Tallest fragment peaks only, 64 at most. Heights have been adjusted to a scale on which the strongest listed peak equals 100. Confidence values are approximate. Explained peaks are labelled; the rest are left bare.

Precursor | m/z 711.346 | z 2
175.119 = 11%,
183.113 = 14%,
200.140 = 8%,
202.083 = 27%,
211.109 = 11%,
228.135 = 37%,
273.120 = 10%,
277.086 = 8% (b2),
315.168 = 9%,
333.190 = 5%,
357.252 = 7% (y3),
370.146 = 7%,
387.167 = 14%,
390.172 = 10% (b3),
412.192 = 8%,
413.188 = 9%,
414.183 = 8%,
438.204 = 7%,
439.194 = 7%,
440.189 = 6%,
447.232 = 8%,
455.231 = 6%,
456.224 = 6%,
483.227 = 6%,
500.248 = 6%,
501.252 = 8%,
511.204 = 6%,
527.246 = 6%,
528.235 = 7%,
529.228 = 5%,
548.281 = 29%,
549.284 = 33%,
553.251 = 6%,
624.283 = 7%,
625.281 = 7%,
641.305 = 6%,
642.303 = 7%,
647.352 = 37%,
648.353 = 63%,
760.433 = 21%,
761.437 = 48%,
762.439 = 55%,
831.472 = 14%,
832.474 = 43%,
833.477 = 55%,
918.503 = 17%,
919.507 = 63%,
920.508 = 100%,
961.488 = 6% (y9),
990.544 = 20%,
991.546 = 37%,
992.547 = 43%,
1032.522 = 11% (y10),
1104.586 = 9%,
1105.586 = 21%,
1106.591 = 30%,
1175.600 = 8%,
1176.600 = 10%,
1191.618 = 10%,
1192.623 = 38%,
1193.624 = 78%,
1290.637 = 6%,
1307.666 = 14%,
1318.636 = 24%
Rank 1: M(+15.99)EIATDEASTPIK
Match probability: 0.90
Calculated monoisotopic mass: 1420.6756 Da
Cleavages seen: 4 of 12
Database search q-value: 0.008
Protein match: Uncharacterized protein (I4F81_012472, A0ACC3CIR9)
Position in protein: 128-140
Precursor neutral mass: 1420.677 Da

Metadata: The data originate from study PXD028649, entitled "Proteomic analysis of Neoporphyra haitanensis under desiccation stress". organism=Pyropia haitanensis. The study asks how the intertidal red alga Neoporphyra haitanensis responds at the protein level to desiccation and rehydration cycling. Thalli were air-dried to set relative water contents and then rehydrated. These runs compare fully hydrated thalli with thalli dried to 5% relative water content, using label-free proteomics. Conditions of this sample: material: thalli; treatment: hydrated (control). Proteins were digested with trypsin. The peptide ions were fragmented by HCD; the mass spectrometer was Orbitrap Fusion Lumos.